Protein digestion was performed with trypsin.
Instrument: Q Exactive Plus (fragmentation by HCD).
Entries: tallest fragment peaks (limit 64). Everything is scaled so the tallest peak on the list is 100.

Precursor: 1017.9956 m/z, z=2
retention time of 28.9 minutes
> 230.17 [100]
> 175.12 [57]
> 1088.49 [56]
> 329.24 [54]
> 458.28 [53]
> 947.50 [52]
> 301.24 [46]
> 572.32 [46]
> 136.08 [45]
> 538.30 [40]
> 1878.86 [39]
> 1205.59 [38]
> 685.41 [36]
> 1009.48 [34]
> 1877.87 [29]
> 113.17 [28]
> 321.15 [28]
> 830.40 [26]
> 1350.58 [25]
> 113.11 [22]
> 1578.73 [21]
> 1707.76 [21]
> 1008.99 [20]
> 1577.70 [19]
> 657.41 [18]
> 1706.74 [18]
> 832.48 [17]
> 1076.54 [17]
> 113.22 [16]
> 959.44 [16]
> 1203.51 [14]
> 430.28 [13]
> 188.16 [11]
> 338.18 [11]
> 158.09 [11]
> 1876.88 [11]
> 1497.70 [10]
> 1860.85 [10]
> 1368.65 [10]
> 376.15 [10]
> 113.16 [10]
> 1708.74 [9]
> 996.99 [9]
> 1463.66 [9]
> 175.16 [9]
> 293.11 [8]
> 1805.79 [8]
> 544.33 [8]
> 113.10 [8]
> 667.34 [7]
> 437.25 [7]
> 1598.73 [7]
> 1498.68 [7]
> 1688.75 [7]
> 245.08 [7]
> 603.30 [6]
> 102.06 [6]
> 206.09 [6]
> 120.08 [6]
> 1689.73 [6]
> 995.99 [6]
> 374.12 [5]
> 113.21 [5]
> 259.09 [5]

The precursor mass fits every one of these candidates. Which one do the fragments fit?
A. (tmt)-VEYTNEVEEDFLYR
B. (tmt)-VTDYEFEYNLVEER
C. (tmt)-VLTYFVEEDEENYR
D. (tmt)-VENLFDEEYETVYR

D

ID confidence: high, 99%
Assignments: 175.12 [y1], 338.18 [y2], 437.25 [y3], 538.30 [y4], 667.34 [y5], 830.40 [y6], 959.44 [y7], 1088.49 [y8], 1203.51 [y9], 1350.58 [y10], 1463.66 [y11], 1577.70 [y12], 1706.74 [y13], 329.24 [b1], 458.28 [b2], 572.32 [b3], 685.41 [b4], 832.48 [b5], 947.50 [b6], 1076.54 [b7], 1205.59 [b8], 1368.65 [b9], 1497.70 [b10], 1598.73 [b11], 158.09 [y1-NH3], 321.15 [y2-NH3], 1688.75 [y13-H2O], 1689.73 [y13-NH3], 301.24 [a1], 430.28 [a2], 544.33 [a3], 657.41 [a4], 1008.99 [precursor-H2O²⁺], 1009.48 [precursor-NH3²⁺], 245.08 [internal-DE], 259.09 [internal-EE], 293.11 [internal-EY], 374.12 [internal-DEE], 102.06 [Imm-E], 120.08 [Imm-F], 136.08 [Imm-Y], 230.17 [intact tag]